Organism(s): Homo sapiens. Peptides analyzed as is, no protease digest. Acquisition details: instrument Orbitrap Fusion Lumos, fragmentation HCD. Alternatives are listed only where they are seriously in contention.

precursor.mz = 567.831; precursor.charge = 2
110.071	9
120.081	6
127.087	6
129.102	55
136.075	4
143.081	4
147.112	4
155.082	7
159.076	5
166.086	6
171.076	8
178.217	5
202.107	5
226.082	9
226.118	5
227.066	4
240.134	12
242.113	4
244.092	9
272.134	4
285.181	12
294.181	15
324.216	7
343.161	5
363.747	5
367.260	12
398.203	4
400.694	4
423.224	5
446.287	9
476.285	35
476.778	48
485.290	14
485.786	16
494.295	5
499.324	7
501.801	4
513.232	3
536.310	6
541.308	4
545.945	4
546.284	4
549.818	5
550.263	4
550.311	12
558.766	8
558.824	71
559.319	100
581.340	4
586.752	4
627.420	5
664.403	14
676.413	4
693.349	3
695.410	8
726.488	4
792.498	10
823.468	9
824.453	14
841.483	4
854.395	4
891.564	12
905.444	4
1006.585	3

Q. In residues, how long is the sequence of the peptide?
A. A total of 9 residues.

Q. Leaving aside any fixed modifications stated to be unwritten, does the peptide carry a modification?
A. No, there is none to report.

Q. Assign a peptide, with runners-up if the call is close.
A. QDVKKIEKF - 0.99

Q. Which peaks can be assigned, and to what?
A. 166.086 y1; 294.181 y2; 423.224 y3; 536.310 y4; 664.403 y5; 792.498 y6; 891.564 y7; 446.287 y7++; 1006.585 y8; 244.092 b2; 343.161 b3; 841.483 b7; 485.290 b8++; 226.082 b2-H2O; 227.066 b2-NH3; 581.340 b5-H2O; 695.410 b6-NH3; 823.468 b7-H2O; 824.453 b7-NH3; 476.285 b8-H2O++; 476.778 b8-NH3++; 558.824 p-H2O++; 559.319 p-NH3++; 499.324 internal KKIE; 120.081 immonium F

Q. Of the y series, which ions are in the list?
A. y1, y2, y3, y4, y5, y6, y7 and y8.

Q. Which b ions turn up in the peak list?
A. b2, b3, b7 and b8.